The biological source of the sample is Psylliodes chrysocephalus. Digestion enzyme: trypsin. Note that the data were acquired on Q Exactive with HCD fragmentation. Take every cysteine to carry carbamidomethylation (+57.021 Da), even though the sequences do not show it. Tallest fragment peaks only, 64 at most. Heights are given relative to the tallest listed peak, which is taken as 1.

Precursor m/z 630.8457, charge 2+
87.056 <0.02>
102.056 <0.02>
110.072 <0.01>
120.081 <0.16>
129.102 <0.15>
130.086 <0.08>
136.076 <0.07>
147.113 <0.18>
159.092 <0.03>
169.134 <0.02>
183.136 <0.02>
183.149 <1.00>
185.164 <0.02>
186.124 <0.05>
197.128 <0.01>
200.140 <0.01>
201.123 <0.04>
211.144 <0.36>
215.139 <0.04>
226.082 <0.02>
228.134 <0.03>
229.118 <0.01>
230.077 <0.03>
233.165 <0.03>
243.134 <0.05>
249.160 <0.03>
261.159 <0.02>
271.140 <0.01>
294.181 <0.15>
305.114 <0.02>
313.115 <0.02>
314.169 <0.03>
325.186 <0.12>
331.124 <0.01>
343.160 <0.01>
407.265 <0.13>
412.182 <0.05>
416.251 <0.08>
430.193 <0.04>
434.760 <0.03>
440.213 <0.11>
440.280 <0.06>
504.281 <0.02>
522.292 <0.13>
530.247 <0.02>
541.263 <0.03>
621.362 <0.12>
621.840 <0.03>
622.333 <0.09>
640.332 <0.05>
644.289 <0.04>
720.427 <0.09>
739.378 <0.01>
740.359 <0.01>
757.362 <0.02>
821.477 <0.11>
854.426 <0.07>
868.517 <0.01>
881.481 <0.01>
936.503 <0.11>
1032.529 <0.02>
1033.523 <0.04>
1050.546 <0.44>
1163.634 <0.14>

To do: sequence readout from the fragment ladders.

Given a precursor m/z of 630.8457 and a charge of 2+, the neutral mass equals 1259.677 Da.

The y ladder begins at 19.018 (water plus a proton) and is read from the C-terminus:
y1 147.113: +128.095 = K
y2 294.181: +147.068 = F
y3 407.265: +113.084 = L/I
y4 522.292: +115.027 = D
y5 621.362: +99.070 = V
y6 720.427: +99.065 = V
y7 821.477: +101.050 = T
y8 936.503: +115.026 = D
y9 1050.546: +114.043 = N
y10 1163.634: +113.088 = L/I
Step from the last y ion to MH+: 97.05 = P

Starting from a proton (1.007), the b series reads from the N-terminus:
b2 211.144: +210.137 = possibly L/I + P (order not shown)
b3 325.186: +114.042 = N
b4 440.213: +115.027 = D
b5 541.263: +101.050 = T
b6 640.332: +99.069 = V
b8 854.426: +214.094 = possibly D + V (order not shown)
From the last b ion to the whole peptide (MH+ - H2O): 388.25 = a stretch of undetermined residues

The matching peptide is PLNDTVVDLFK; 1259.676 Da is its calculated mass. These steps cannot tell L from I.

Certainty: 99%
Labelled peaks: 147.113 = y1, 294.181 = y2, 407.265 = y3, 522.292 = y4, 621.362 = y5, 720.427 = y6, 821.477 = y7, 936.503 = y8, 1050.546 = y9, 1163.634 = y10, 211.144 = b2, 325.186 = b3, 440.213 = b4, 541.263 = b5, 640.332 = b6, 854.426 = b8, 129.102 = y1-H2O, 130.086 = y1-NH3, 504.281 = y4-H2O, 1032.529 = y9-H2O, 1033.523 = y9-NH3, 183.149 = a2, 621.840 = precursor-H2O++, 622.333 = precursor-NH3++, 200.140 = int LN-CO, 201.123 = int TV, 228.134 = int LN, 229.118 = int DL, 230.077 = int ND, 233.165 = int LF-CO, 261.159 = int LF, 313.115 = int NDT-H2O, 314.169 = int VVD, 331.124 = int NDT, 343.160 = int LND, 430.193 = int NDTV, 87.056 = imm(N), 120.081 = imm(F)